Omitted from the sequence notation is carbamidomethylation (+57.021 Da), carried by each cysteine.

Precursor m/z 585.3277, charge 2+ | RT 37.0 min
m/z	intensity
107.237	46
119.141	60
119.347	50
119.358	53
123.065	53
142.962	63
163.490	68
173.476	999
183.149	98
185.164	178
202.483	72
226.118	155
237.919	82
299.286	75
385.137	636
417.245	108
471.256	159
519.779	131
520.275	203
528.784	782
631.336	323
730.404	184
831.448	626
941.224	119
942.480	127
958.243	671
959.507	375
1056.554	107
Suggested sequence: LPQTVVDEIR, 99%
Elemental formula: C51H88N14O17
Theoretical neutral mass: 1168.6452 Da
Error: -3.7 ppm
Bonds covered: 6 of 9
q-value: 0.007
Protein match: Aldose reductase YakC (yak3, B6JUU4)
Species: Schizosaccharomyces japonicus
Annotated peaks:
107.237	46	?
119.141	60	?
119.347	50	?
119.358	53	?
123.065	53	?
142.962	63	?
163.490	68	?
173.476	999	?
183.149	98	a2
185.164	178	?
202.483	72	?
226.118	155	internal PQ
237.919	82	?
299.286	75	?
385.137	636	?
417.245	108	y3
471.256	159	y8-H2O++
519.779	131	y9-H2O++
520.275	203	y9-NH3++
528.784	782	y9++
631.336	323	y5
730.404	184	y6
831.448	626	y7
941.224	119	?
942.480	127	y8-NH3
958.243	671	?
959.507	375	y8
1056.554	107	y9

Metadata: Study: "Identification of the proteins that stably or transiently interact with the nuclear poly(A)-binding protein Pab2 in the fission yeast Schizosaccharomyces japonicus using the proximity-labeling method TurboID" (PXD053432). The specimen is from Schizosaccharomyces japonicus. Conditions of this sample: material: vegetative cells; genotype: parental strain (untagged); treatment: no bait (parental control); extract: streptavidin enrichment of biotinylated proteins. Proteins were digested with trypsin. The instrument in this experiment was Orbitrap Fusion; ions were fragmented by HCD.